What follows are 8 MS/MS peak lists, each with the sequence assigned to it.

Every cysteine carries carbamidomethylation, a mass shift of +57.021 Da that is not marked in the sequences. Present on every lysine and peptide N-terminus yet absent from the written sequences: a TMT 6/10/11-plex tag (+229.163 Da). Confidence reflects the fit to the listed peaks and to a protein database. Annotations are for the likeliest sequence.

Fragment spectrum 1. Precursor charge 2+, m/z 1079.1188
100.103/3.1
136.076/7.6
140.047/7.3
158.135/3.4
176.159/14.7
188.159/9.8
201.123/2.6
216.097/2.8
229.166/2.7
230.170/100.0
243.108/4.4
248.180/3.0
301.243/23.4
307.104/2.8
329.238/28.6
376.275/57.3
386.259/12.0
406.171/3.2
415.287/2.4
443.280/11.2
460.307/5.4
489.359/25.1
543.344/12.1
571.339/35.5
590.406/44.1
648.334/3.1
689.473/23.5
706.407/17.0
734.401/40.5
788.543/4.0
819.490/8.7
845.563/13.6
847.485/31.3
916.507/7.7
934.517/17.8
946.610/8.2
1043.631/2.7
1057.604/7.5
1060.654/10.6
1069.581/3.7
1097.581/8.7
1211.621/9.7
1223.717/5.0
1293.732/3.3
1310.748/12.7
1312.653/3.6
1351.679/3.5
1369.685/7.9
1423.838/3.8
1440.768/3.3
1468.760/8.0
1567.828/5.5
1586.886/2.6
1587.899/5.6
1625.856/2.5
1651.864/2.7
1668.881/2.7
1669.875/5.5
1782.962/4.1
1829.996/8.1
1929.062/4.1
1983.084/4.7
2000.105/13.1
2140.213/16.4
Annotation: 376.275 = y1 | 489.359 = y2 | 590.406 = y3 | 689.473 = y4 | 788.543 = y5 | 845.563 = y6 | 946.610 = y7 | 1060.654 = y8 | 1223.717 = y9 | 1310.748 = y10 | 1423.838 = y11 | 1586.886 = y12 | 329.238 = b1 | 386.259 = b2 | 443.280 = b3 | 571.339 = b4 | 734.401 = b5 | 847.485 = b6 | 934.517 = b7 | 1097.581 = b8 | 1211.621 = b9 | 1369.685 = b11 | 1468.760 = b12 | 1567.828 = b13 | 1668.881 = b14 | 1043.631 = y8-17 | 1293.732 = y10-17 | 916.507 = b7-18 | 1351.679 = b11-18 | 301.243 = a1 | 415.287 = a3 | 543.344 = a4 | 706.407 = a5 | 819.490 = a6 | 1069.581 = a8 | 1440.768 = a12 | 201.123 = int(IS) | 216.097 = int(NT) | 243.108 = int(GGQ) | 406.171 = int(GGQY) | 136.076 = imm. Y | 230.170 = whole tag
ID: VGGQYISYNTGVVTLK
Match confidence: high, 99%

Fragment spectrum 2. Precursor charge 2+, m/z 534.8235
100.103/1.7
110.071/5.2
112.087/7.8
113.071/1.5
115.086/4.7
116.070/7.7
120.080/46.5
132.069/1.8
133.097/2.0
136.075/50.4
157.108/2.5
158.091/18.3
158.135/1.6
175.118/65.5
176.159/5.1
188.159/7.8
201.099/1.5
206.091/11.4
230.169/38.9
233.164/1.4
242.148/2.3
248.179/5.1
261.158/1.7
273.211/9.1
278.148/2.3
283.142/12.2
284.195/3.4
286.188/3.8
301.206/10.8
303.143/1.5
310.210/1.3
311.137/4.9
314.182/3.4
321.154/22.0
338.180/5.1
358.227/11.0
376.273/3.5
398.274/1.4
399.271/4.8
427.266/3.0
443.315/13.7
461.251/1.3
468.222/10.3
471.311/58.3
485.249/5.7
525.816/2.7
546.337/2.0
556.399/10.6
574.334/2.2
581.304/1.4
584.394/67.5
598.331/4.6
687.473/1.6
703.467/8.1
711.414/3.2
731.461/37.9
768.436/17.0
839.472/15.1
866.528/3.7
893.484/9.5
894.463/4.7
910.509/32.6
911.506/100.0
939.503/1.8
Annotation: 175.118 = y1 | 338.180 = y2 | 485.249 = y3 | 598.331 = y4 | 711.414 = y5 | 768.436 = y6 | 301.206 = b1 | 358.227 = b2 | 471.311 = b3 | 584.394 = b4 | 731.461 = b5 | 157.108 = y1-18 | 158.091 = y1-17 | 321.154 = y2-17 | 468.222 = y3-17 | 581.304 = y4-17 | 273.211 = a1 | 443.315 = a3 | 556.399 = a4 | 703.467 = a5 | 525.816 = precursor-18^2 | 233.164 = int(IF-28) | 261.158 = int(IF) | 283.142 = int(FY-28) | 284.195 = int(GLI) | 311.137 = int(FY) | 112.087 = imm. R-17 | 120.080 = imm. F | 136.075 = imm. Y | 230.169 = whole tag
ID: AGLIFYR
Match confidence: high, 99%

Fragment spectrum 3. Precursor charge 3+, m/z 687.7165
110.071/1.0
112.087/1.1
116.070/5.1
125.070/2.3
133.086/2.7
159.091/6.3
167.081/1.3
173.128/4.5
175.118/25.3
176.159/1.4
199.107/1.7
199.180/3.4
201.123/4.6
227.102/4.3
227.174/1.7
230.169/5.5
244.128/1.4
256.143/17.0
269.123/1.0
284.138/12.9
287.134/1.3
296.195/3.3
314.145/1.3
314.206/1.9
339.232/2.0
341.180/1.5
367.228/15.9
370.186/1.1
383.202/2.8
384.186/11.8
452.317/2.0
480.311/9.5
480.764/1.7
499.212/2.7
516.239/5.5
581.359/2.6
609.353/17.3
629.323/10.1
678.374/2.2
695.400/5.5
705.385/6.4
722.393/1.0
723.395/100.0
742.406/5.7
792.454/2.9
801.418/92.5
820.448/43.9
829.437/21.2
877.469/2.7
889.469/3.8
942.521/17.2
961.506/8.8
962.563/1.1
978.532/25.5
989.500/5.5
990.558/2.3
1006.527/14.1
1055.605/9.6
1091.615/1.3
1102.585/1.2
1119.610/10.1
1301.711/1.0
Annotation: 175.118 = y1 | 516.239 = y4 | 629.323 = y5 | 742.406 = y6 | 829.437 = y7 | 942.521 = y8 | 1055.605 = y9 | 367.228 = b1 | 480.311 = b2 | 609.353 = b3 | 723.395 = b4 | 820.448 = b5 | 1006.527 = b6 | 1119.610 = b7 | 287.134 = y2-17 | 383.202 = y3-18 | 384.186 = y3-17 | 499.212 = y4-17 | 705.385 = b4-18 | 989.500 = b6-17 | 1102.585 = b7-17 | 1301.711 = b9-18 | 339.232 = a1 | 452.317 = a2 | 581.359 = a3 | 695.400 = a4 | 792.454 = a5 | 978.532 = a6 | 1091.615 = a7 | 173.128 = int(IS-28) | 199.107 = int(PE-28) | 199.180 = int(LI-28) | 201.123 = int(IS) | 227.102 = int(PE) | 227.174 = int(LI) | 256.143 = int(PW-28) | 284.138 = int(PW) | 296.195 = int(LIS-18) | 314.206 = int(LIS) | 110.071 = imm. H | 112.087 = imm. R-17 | 159.091 = imm. W | 230.169 = whole tag
ID: HIENPWLISILDPER
Match confidence: high, 99%

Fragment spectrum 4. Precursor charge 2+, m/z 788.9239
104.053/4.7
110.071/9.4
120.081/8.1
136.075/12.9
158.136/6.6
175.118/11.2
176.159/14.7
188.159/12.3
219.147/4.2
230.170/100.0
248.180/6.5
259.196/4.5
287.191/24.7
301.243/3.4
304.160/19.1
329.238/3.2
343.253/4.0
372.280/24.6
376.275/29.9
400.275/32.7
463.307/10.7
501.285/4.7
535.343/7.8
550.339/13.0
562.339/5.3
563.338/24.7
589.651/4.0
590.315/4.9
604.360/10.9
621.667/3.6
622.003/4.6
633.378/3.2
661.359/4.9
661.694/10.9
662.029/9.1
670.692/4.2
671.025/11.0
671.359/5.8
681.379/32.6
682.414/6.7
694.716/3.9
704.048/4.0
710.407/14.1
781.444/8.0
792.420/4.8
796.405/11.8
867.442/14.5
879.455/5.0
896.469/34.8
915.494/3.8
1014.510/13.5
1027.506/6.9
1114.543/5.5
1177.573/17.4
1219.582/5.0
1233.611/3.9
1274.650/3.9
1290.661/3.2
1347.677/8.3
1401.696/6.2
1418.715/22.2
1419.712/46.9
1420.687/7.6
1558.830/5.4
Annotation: 376.275 = y1 | 463.307 = y2 | 550.339 = y3 | 681.379 = y4 | 796.405 = y5 | 867.442 = y6 | 1014.510 = y7 | 1177.573 = y8 | 1290.661 = y9 | 287.191 = b1 | 400.275 = b2 | 563.338 = b3 | 710.407 = b4 | 781.444 = b5 | 896.469 = b6 | 1027.506 = b7 | 1114.543 = b8 | 259.196 = a1 | 372.280 = a2 | 535.343 = a3 | 682.414 = a4 | 104.053 = imm. M | 120.081 = imm. F | 136.075 = imm. Y | 230.170 = whole tag
ID: GIYFADMSSK
Match confidence: high, 99%

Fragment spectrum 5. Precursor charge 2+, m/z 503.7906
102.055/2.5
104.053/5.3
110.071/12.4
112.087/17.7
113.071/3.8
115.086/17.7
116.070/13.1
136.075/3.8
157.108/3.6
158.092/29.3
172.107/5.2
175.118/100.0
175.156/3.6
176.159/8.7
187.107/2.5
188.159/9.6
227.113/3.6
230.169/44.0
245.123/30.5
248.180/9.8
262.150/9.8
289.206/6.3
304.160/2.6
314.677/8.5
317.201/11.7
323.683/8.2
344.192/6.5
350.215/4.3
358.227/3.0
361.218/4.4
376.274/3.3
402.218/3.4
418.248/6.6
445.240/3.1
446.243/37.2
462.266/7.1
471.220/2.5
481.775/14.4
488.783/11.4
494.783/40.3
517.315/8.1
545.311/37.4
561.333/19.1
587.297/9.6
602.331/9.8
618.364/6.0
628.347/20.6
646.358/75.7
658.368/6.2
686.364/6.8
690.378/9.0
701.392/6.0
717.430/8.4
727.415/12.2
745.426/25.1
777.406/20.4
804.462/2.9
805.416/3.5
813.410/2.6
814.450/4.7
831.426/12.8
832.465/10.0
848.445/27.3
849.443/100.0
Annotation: 175.118 = y1 | 262.150 = y2 | 361.218 = y3 | 462.266 = y4 | 561.333 = y5 | 690.378 = y6 | 317.201 = b1 | 446.243 = b2 | 545.311 = b3 | 646.358 = b4 | 745.426 = b5 | 832.465 = b6 | 157.108 = y1-18 | 158.092 = y1-17 | 245.123 = y2-17 | 344.192 = y3-17 | 445.240 = y4-17 | 628.347 = b4-18 | 727.415 = b5-18 | 814.450 = b6-18 | 289.206 = a1 | 418.248 = a2 | 517.315 = a3 | 618.364 = a4 | 717.430 = a5 | 804.462 = a6 | 494.783 = precursor-18^2 | 187.107 = int(VS) | 102.055 = imm. E | 112.087 = imm. R-17 | 230.169 = whole tag
ID: SEVTVSR
Match confidence: high, 99%

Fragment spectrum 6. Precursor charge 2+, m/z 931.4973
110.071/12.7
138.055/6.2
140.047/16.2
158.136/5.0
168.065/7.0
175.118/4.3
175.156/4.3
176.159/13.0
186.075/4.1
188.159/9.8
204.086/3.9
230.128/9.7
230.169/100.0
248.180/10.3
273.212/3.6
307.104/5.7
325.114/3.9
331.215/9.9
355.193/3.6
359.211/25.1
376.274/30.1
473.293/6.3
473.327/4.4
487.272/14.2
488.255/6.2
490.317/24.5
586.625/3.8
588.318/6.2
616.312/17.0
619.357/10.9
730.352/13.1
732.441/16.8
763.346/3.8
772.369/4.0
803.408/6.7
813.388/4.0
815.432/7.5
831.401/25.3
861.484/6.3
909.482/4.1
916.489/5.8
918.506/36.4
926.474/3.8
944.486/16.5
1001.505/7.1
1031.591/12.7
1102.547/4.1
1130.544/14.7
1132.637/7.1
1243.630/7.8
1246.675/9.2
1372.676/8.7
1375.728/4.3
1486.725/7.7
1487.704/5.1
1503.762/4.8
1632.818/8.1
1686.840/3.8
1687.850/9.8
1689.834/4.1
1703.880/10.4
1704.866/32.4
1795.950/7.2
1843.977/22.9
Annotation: 376.274 = y1 | 490.317 = y2 | 619.357 = y3 | 732.441 = y4 | 861.484 = y5 | 918.506 = y6 | 1031.591 = y7 | 1132.637 = y8 | 1246.675 = y9 | 1375.728 = y10 | 359.211 = b1 | 487.272 = b2 | 616.312 = b3 | 730.352 = b4 | 831.401 = b5 | 944.486 = b6 | 1001.505 = b7 | 1130.544 = b8 | 1243.630 = b9 | 1372.676 = b10 | 1486.725 = b11 | 473.293 = y2-17 | 813.388 = b5-18 | 926.474 = b6-18 | 331.215 = a1 | 588.318 = a3 | 803.408 = a5 | 916.489 = a6 | 1102.547 = a8 | 230.169 = whole tag
ID: EQENTIGELENK
Match confidence: high, 99%

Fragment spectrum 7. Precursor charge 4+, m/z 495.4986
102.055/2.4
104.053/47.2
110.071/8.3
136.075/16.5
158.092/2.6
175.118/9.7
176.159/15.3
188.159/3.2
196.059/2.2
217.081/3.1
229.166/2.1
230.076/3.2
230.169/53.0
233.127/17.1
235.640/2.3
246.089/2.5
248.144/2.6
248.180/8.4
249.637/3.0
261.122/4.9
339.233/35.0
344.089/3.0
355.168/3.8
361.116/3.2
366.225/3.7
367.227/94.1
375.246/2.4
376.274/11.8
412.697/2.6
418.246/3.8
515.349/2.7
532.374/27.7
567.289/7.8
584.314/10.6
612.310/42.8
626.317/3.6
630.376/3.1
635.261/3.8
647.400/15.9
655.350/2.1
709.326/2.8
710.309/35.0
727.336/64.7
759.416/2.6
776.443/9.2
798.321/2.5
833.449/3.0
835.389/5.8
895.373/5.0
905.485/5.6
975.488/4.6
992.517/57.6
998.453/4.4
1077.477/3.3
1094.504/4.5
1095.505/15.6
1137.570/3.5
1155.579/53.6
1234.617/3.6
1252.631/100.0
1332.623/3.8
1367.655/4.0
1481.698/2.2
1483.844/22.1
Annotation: 376.274 = y1 | 532.374 = y2 | 647.400 = y3 | 776.443 = y4 | 905.485 = y5 | 992.517 = y6 | 1155.579 = y7 | 1252.631 = y8 | 1367.655 = y9 | 1481.698 = y10 | 367.227 = b1 | 249.637 = b2^2 | 612.310 = b3 | 727.336 = b4 | 412.697 = b5^2 | 515.349 = y2-17 | 630.376 = y3-17 | 759.416 = y4-17 | 975.488 = y6-17 | 1137.570 = y7-18 | 1234.617 = y8-18 | 709.326 = b4-18 | 710.309 = b4-17 | 355.168 = b4-18^2 | 339.233 = a1 | 584.314 = a3 | 217.081 = int(SE) | 230.076 = int(ND) | 233.127 = int(PY-28) | 246.089 = int(MN) | 261.122 = int(PY) | 361.116 = int(MND) | 102.055 = imm. E | 104.053 = imm. M | 110.071 = imm. H | 136.075 = imm. Y | 230.169 = whole tag
ID: HMNDPYSEEDRK
Match confidence: high, 99%

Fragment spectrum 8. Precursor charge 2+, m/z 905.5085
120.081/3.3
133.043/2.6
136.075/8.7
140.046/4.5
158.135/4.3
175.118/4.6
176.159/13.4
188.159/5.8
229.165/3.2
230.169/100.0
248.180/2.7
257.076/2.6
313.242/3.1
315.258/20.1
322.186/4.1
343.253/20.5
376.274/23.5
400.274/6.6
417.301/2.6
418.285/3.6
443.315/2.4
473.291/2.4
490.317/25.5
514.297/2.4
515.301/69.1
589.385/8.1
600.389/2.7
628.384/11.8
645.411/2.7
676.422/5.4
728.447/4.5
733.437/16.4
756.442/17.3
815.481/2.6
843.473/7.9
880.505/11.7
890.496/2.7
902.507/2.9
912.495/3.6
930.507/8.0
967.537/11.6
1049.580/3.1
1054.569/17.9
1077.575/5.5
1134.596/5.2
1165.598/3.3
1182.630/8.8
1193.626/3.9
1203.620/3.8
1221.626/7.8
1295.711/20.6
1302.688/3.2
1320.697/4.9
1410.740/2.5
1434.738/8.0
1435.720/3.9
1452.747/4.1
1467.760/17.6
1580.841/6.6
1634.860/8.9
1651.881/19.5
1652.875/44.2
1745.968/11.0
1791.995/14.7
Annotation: 376.274 = y1 | 490.317 = y2 | 589.385 = y3 | 676.422 = y4 | 733.437 = y5 | 880.505 = y6 | 967.537 = y7 | 1054.569 = y8 | 1182.630 = y9 | 1295.711 = y10 | 1410.740 = y11 | 1467.760 = y12 | 343.253 = b1 | 400.274 = b2 | 515.301 = b3 | 628.384 = b4 | 756.442 = b5 | 843.473 = b6 | 930.507 = b7 | 1077.575 = b8 | 1134.596 = b9 | 1221.626 = b10 | 1320.697 = b11 | 1434.738 = b12 | 473.291 = y2-17 | 1165.598 = y9-17 | 912.495 = b7-18 | 1203.620 = b10-18 | 1302.688 = b11-18 | 315.258 = a1 | 600.389 = a4 | 728.447 = a5 | 815.481 = a6 | 902.507 = a7 | 1049.580 = a8 | 1193.626 = a10 | 120.081 = imm. F | 230.169 = whole tag
ID: IGDLQSSFGSVNK
Match confidence: high, 99%

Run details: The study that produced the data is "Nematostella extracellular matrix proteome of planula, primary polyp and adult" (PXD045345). Species sampled: Nematostella vectensis. The enzyme used for digestion was trypsin. Acquired on Q Exactive.